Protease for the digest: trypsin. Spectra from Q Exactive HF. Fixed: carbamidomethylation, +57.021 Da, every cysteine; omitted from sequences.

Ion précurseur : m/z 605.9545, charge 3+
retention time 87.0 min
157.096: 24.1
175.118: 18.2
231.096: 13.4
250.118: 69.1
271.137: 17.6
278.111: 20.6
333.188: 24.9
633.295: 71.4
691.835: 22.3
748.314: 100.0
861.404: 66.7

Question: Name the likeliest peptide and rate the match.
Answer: GVNYTEYKIDGNESAR
Reliability: 99%

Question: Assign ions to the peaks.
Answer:
b(2)+	157.096
y(1)+	175.118
int TE	231.096
int NY-CO	250.118
b(3)+	271.137
int NY	278.111
y(3)+	333.188
y(6)+	633.295
y(12)++	691.835
y(7)+	748.314
y(8)+	861.404

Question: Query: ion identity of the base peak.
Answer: Peak m/z 748.314 -> y(7)+: the last 7 residues (DGNESAR), charge 1+.